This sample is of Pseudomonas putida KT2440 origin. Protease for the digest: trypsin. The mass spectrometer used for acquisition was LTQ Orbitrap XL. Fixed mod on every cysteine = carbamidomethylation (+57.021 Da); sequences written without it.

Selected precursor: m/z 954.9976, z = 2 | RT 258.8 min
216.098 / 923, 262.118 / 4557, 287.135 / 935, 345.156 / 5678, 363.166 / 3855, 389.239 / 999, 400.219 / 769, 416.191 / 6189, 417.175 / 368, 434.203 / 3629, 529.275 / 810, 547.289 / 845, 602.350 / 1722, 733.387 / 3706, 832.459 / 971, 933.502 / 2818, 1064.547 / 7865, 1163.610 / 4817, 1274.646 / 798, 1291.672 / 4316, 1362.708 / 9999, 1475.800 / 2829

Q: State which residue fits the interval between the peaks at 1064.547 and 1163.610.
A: Delta = 99.063; match: valine (V) (residue mass 99.068).

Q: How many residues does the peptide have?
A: Residue count: 17.

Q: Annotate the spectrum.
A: 389.239 = y3 | 602.350 = y5 | 733.387 = y6 | 832.459 = y7 | 933.502 = y8 | 1064.547 = y9 | 1163.610 = y10 | 1291.672 = y11 | 1362.708 = y12 | 1475.800 = y13 | 262.118 = b2 | 363.166 = b3 | 434.203 = b4 | 547.289 = b5 | 1274.646 = y11-NH3 | 345.156 = b3-H2O | 416.191 = b4-H2O | 417.175 = b4-NH3 | 529.275 = b5-H2O | 216.098 = internal NT | 287.135 = internal NTA | 400.219 = internal NTAI

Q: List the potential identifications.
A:
- FNTAIAQVMTVMNVLEK (confidence 0.99)

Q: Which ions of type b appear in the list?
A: b2, b3, b4 and b5.

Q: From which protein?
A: Leucine--tRNA ligase (leuS, Q88DN1), residues 730 to 746.